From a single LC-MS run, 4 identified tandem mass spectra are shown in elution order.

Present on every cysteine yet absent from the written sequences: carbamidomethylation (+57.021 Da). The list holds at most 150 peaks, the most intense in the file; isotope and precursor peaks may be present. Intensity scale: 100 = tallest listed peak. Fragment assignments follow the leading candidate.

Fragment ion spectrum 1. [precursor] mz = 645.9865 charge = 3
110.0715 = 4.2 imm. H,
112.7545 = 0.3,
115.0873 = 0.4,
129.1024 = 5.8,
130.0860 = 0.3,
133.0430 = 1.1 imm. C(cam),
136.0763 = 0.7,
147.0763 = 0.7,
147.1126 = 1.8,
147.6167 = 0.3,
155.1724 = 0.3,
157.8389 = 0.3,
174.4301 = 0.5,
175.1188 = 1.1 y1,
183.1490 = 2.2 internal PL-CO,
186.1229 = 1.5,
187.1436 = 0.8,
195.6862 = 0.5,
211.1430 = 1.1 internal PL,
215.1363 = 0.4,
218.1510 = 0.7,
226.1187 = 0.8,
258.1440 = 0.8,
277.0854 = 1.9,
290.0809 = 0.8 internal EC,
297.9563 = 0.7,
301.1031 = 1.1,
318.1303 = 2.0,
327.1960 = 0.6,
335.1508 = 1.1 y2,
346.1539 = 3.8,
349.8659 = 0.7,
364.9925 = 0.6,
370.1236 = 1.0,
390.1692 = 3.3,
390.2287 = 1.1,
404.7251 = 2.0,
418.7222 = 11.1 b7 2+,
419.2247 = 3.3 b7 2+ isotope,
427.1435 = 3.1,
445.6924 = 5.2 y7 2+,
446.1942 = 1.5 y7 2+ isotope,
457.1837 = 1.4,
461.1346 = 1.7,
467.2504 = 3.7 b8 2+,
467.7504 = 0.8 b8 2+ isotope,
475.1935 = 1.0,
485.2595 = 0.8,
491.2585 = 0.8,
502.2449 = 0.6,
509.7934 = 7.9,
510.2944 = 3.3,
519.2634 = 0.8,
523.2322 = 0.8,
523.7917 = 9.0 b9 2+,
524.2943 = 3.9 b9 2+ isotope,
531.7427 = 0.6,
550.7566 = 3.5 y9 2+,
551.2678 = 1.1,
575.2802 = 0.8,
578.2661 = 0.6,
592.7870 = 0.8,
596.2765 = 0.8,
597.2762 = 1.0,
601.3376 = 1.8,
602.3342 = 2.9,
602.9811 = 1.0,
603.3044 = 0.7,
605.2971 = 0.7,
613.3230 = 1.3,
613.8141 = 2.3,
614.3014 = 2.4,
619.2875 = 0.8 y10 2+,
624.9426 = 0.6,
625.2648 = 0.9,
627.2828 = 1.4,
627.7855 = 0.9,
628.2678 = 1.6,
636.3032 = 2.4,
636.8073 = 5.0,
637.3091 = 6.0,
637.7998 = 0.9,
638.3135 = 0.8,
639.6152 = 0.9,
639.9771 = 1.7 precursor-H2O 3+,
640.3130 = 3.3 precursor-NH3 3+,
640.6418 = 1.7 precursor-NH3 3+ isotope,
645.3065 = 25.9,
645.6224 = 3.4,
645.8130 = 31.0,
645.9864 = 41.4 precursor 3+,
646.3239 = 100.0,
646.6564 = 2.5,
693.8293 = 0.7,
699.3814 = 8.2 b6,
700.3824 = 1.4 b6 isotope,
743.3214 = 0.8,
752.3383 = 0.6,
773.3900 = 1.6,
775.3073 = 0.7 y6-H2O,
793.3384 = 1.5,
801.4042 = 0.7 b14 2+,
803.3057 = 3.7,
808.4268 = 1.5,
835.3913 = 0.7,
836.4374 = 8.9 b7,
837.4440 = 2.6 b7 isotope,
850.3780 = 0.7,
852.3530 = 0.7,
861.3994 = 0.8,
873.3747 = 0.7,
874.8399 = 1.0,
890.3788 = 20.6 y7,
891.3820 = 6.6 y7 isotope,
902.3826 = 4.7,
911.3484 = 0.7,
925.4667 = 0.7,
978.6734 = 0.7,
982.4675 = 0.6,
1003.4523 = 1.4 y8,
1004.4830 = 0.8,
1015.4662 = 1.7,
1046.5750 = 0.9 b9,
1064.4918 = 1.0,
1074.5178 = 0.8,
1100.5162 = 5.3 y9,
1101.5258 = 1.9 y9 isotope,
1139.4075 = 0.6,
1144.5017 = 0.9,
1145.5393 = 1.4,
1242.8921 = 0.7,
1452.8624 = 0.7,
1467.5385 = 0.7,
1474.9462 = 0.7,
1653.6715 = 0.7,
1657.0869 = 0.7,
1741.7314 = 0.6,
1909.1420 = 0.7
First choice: ERITAQHPLPNQSECR - 90%
Modifications: only the fixed ones; Explained intensity: 35%; Precursor neutral mass: 1934.938 Da

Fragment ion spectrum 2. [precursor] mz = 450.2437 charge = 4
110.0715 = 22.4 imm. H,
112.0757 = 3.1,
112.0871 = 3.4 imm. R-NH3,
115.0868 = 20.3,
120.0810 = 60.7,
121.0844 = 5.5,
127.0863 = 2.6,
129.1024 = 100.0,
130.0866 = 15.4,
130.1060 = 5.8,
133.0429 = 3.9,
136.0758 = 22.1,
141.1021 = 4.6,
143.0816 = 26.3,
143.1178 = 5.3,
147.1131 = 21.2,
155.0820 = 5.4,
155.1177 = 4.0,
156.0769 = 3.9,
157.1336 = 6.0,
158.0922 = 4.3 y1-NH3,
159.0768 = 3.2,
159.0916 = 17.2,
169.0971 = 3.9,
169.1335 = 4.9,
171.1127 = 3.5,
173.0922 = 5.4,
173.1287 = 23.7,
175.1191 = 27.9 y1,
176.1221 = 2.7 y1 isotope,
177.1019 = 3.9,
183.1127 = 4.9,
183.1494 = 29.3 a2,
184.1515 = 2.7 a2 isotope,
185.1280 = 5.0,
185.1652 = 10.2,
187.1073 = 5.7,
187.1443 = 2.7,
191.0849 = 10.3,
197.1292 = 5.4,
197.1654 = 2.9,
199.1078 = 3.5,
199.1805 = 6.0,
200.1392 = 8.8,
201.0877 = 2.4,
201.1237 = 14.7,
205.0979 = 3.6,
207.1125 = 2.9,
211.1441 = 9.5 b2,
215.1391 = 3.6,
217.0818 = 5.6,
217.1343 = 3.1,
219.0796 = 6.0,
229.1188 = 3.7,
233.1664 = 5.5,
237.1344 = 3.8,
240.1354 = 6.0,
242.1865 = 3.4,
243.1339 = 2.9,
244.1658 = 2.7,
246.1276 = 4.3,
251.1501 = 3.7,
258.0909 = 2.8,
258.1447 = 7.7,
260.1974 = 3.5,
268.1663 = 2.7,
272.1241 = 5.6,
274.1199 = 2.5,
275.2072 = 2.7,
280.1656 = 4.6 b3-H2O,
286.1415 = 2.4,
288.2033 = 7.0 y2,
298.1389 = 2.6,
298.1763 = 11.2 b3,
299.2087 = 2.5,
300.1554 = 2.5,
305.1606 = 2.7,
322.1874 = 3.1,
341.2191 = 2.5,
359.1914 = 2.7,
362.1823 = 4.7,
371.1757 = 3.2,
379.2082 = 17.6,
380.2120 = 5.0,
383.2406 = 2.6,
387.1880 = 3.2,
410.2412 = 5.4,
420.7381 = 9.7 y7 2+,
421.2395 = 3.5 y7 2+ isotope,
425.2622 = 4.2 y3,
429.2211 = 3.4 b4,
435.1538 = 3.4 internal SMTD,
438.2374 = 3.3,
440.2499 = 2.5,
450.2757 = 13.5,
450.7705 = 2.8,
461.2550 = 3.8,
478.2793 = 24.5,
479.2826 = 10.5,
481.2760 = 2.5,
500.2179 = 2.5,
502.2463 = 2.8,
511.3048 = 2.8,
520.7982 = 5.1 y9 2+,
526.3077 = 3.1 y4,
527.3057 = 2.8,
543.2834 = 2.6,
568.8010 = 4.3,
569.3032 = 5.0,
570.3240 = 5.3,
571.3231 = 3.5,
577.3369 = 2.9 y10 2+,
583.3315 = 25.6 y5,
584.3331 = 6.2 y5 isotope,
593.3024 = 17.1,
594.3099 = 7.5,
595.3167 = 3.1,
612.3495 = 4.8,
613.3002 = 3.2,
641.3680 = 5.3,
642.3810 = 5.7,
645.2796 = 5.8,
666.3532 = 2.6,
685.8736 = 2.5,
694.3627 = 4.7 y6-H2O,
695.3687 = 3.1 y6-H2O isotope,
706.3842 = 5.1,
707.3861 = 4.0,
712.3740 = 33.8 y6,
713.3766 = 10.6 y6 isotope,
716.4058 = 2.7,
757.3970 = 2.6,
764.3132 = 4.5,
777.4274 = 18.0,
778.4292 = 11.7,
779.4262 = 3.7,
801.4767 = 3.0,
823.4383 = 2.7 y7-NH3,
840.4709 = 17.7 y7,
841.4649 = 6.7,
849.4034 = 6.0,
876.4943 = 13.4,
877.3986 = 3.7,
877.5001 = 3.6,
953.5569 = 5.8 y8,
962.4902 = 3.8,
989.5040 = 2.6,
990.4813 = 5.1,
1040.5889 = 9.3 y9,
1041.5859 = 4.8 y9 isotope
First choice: PLSMTDISLKEGTHIR - 99%
Modifications: none; Explained intensity: 25%; Precursor neutral mass: 1796.946 Da

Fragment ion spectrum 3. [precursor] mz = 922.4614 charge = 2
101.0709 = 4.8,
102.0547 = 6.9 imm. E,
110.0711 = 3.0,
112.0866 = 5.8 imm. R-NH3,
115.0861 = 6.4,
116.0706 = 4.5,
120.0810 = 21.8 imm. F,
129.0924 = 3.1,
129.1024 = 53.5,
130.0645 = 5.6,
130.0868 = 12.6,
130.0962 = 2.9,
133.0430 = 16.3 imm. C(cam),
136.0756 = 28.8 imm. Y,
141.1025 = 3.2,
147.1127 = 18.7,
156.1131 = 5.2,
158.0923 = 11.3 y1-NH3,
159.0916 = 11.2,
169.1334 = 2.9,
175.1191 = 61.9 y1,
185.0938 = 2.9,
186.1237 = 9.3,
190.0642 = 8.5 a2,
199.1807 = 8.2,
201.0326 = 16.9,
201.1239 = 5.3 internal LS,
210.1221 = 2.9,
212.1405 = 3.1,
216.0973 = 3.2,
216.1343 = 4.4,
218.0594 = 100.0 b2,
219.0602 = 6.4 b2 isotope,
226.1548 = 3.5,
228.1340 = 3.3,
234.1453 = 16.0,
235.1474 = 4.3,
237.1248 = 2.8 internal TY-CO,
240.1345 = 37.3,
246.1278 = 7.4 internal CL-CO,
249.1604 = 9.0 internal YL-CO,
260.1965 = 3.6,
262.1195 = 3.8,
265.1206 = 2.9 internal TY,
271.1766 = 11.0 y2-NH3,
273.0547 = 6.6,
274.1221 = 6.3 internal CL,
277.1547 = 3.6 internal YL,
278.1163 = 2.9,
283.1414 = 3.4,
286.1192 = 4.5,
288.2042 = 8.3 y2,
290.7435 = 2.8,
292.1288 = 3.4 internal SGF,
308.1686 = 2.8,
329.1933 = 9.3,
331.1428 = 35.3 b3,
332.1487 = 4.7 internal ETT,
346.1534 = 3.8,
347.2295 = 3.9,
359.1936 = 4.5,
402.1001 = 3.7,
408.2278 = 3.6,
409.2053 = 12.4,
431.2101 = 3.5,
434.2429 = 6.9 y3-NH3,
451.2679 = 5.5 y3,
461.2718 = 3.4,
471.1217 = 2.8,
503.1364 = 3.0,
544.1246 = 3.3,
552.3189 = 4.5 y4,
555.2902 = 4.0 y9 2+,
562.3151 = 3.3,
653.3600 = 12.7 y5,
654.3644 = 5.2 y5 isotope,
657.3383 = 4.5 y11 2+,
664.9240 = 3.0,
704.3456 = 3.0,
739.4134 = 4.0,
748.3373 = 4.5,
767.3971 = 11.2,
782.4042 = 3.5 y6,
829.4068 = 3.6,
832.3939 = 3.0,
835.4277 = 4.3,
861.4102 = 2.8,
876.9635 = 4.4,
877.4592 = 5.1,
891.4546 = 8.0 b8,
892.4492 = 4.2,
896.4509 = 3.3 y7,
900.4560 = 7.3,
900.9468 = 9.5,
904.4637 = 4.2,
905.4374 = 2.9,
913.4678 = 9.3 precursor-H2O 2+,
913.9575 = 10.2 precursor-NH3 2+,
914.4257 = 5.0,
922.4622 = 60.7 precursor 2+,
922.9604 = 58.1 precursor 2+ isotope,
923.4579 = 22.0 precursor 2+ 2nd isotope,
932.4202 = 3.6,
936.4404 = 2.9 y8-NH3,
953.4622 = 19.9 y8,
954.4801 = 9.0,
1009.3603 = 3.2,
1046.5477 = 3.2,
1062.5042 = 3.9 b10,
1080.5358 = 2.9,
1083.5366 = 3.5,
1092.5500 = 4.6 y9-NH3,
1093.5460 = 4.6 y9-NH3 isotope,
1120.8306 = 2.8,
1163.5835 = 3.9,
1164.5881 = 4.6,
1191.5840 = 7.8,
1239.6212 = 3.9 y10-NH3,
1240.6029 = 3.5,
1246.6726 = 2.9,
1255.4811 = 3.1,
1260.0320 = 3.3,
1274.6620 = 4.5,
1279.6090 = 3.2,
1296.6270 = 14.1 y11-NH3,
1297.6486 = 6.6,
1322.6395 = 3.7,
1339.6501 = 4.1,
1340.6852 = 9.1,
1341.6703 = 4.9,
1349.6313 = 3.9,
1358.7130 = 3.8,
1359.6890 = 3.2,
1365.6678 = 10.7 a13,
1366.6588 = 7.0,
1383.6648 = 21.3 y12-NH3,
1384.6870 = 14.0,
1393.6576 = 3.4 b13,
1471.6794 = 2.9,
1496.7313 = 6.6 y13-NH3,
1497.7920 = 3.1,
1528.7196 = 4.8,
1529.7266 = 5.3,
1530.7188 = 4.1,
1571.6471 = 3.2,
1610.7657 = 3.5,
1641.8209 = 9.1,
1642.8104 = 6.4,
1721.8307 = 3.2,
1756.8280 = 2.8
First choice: GCLLSGFRGNETTYLR - 99%
Modifications: only the fixed ones; Explained intensity: 53%; Precursor neutral mass: 1842.908 Da

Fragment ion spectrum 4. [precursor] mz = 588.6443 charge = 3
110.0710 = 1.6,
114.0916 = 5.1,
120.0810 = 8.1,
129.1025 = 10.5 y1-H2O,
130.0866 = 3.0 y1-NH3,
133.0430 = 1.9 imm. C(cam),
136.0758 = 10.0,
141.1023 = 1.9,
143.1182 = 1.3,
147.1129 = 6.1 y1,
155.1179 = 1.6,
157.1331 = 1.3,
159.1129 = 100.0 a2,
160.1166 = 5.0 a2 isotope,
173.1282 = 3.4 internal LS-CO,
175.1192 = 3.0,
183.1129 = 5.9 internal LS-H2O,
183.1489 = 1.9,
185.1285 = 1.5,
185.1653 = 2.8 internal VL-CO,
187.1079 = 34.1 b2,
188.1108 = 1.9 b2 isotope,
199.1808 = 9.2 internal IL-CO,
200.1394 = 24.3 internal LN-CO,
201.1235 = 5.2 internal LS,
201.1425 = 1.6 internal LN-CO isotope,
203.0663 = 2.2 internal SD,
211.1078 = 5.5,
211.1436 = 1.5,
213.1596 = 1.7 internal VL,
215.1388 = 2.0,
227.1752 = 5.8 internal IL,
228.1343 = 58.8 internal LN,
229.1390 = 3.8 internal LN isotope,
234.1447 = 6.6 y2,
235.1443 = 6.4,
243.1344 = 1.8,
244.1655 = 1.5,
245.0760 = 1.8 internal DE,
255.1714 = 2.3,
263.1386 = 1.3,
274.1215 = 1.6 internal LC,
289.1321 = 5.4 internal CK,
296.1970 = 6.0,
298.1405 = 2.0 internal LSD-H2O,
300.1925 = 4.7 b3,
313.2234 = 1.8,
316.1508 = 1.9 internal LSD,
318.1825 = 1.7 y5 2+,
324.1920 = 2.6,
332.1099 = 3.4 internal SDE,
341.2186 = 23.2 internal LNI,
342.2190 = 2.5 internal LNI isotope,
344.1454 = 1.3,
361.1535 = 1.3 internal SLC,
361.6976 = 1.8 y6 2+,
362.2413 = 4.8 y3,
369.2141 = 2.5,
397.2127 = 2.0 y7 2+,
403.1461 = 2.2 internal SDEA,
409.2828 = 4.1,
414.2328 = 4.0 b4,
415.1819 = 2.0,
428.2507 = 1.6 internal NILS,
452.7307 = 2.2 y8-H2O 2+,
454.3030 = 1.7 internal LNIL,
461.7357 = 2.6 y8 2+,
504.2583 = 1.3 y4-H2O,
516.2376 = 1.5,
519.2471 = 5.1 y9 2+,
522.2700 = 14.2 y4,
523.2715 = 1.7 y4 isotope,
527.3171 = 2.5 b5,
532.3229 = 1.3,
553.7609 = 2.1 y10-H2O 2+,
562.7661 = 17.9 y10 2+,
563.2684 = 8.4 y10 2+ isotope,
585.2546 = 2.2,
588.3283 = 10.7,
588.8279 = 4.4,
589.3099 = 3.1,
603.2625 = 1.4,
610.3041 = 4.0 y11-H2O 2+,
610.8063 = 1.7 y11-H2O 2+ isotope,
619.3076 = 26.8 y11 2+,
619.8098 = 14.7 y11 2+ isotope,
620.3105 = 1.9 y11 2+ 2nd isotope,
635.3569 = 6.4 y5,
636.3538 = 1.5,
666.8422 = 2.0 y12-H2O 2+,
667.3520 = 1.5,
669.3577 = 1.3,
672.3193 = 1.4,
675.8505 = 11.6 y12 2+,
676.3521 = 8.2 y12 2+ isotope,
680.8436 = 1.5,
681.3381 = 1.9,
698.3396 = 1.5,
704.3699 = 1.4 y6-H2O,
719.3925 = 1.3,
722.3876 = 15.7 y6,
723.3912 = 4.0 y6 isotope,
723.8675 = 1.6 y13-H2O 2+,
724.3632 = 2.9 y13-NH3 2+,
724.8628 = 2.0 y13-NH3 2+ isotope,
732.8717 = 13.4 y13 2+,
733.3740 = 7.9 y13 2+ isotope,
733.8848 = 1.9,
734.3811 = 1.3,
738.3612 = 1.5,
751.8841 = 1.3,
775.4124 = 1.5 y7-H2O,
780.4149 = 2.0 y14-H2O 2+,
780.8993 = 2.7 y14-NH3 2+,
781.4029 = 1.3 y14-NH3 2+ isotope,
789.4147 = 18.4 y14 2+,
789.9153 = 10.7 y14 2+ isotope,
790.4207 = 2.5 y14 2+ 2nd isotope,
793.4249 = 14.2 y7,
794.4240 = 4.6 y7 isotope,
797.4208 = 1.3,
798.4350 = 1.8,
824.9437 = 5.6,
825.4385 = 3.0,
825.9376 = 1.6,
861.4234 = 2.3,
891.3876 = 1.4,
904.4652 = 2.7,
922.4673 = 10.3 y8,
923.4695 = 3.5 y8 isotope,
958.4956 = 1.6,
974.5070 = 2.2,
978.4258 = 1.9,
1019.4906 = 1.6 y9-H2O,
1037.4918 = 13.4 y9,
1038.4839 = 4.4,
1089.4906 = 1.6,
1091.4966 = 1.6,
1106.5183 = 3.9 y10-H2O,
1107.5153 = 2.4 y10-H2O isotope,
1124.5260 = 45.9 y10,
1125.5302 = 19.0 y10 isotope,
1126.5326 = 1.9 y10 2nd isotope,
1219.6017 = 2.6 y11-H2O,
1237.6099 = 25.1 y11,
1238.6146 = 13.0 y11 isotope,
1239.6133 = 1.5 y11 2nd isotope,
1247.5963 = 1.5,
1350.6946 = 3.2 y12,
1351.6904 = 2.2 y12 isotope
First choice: SVLNILSDEASLCKSK - 99%
Modifications: only the fixed ones; Explained intensity: 83%; Precursor neutral mass: 1762.911 Da

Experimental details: Sample details: run type: standard. For these spectra the fragmentation method was HCD. The sample consists of synthetic peptides.